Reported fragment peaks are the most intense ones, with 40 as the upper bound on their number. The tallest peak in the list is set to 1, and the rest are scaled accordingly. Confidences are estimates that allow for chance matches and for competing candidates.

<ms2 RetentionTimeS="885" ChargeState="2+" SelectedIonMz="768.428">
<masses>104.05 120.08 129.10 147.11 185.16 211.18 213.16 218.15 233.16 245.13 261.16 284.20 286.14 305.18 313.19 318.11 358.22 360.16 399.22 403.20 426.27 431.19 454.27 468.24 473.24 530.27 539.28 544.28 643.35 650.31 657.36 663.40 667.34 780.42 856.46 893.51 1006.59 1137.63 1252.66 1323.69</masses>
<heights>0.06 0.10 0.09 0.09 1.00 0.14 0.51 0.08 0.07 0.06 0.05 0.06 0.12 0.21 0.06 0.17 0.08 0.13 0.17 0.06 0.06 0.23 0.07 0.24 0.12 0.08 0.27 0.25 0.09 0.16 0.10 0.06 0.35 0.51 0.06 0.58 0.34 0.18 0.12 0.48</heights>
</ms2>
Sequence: LVADMLLIQAYSAK - confident
Monoisotopic mass: 1534.8429 Da; Share of listed intensity explained: 87%; Cleavages seen: 12 of 13; Neutral mass: 1534.841 Da
Ion assignments:
- 104.05: Imm-M
- 129.10: y_1-18
- 147.11: y_1
- 185.16: a_2
- 213.16: b_2
- 218.15: y_2
- 245.13: internal ML
- 284.20: b_3
- 286.14: internal VAD
- 305.18: y_3
- 313.19: internal IQA
- 318.11: internal ADM
- 358.22: internal MLL
- 360.16: internal DML
- 399.22: b_4
- 426.27: internal LIQA
- 431.19: internal ADML
- 468.24: y_4
- 473.24: internal DMLL
- 530.27: b_5
- 539.28: y_5
- 643.35: b_6
- 650.31: y_6-17
- 667.34: y_6
- 780.42: y_7
- 893.51: y_8
- 1006.59: y_9
- 1137.63: y_10
- 1252.66: y_11
- 1323.69: y_12

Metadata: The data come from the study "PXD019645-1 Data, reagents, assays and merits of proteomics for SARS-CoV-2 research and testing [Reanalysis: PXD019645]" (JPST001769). Proteins were cut into peptides with trypsin. Instrument used: Orbitrap Fusion Lumos.